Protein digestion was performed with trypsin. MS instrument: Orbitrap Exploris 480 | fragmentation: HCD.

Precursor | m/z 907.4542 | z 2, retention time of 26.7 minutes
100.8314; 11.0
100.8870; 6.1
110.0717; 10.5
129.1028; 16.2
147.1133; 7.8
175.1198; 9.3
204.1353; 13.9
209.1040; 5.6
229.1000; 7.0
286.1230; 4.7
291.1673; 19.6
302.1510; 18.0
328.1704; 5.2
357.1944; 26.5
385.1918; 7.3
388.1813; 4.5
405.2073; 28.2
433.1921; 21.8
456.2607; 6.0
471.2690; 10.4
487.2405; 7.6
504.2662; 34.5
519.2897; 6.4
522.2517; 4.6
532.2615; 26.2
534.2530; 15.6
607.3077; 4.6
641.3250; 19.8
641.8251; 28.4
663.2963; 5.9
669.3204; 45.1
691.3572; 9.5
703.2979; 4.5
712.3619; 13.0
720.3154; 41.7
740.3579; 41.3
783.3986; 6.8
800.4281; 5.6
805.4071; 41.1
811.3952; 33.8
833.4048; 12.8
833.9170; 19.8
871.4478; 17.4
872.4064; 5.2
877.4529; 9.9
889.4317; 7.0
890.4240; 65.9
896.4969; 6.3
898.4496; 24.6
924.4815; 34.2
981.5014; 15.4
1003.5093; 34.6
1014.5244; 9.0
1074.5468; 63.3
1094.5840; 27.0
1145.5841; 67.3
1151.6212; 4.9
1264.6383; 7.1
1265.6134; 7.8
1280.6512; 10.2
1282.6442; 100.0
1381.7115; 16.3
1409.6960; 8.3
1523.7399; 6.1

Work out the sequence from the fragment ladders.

Taking the precursor at m/z 907.4542 with its charge of 2+, we get a neutral mass of 1812.894 Da.

y series, C-terminal end first, starting from the mass of water plus a proton (19.018):
y1 147.1133: +128.0955 = K
y2 204.1353: +57.0220 = G
y3 291.1673: +87.0320 = S
y4 405.2073: +114.0400 = N
y5 534.2530: +129.0457 = E
y6 663.2963: +129.0433 = E
y7 720.3154: +57.0191 = G
y8 833.4048: +113.0894 = L/I
y9 890.4240: +57.0192 = G
y10 1003.5093: +113.0853 = L/I
y11 1074.5468: +71.0375 = A
y12 1145.5841: +71.0373 = A
y13 1282.6442: +137.0601 = H
y14 1381.7115: +99.0673 = V
Mass difference, last y ion to MH+: 432.19 = a stretch that the mass alone does not identify

The b series is read from the N-terminus and starts from a proton (1.007):
b? 302.1510: +301.1437 = a stretch that the mass alone does not identify
b? 433.1921: +131.0411 = M
b? 532.2615: +99.0694 = V
b? 669.3204: +137.0589 = H
b? 740.3579: +71.0375 = A
b? 811.3952: +71.0373 = A
b? 924.4815: +113.0863 = L/I
b? 981.5014: +57.0199 = G
b? 1094.5840: +113.0826 = L/I
b? 1280.6512: +186.0672 = a gap that fits W, or A + D, or E + G (order open)
b? 1409.6960: +129.0448 = E
b? 1523.7399: +114.0439 = N
Subtract the last b ion from the whole peptide (MH+, less water): 272.15 = a stretch that the mass alone does not identify

These steps get as far as [301.1437]MVHAALGLGEENSGK, leaving the gaps open. Each L may be isoleucine.

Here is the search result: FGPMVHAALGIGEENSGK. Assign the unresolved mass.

- FGP: calculated 301.143, observed 301.1437
Total: 1812.883 Da calculated, 1812.894 Da from the precursor.

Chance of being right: 99%
Peak identities: y1 +K 147.1133, y2 +G 204.1353, y3 +S 291.1673, y4 +N 405.2073, y5 +E 534.2530, y6 +E 663.2963, y7 +G 720.3154, y8 +I 833.4048, y9 +G 890.4240, y10 +L 1003.5093, y11 +A 1074.5468, y12 +A 1145.5841, y13 +H 1282.6442, y13^2 641.8251, y14 +V 1381.7115, y14^2 691.3572, y16^2 +PM 805.4071, y17^2 +G 833.9170, b3 +FGP 302.1510, b4 +M 433.1921, b5 +V 532.2615, b6 +H 669.3204, b7 +A 740.3579, b8 +A 811.3952, b9 +L 924.4815, b10 +G 981.5014, b11 +I 1094.5840, b13 +GE 1280.6512, b14 +E 1409.6960, b15 +N 1523.7399, y1-H2O 129.1028, y4-NH3 388.1813, y7-NH3 703.2979, y9-H2O 872.4064, y13-H2O 1264.6383, y13-NH3 1265.6134, a5 504.2662, a6 641.3250, a7 712.3619, a8 783.3986, parent-H2O^2 898.4496, HA internal 209.1040, PM internal 229.1000, GPM internal 286.1230, PMV internal 328.1704, GPMV internal 385.1918, PMVHAA internal 607.3077, H immonium 110.0717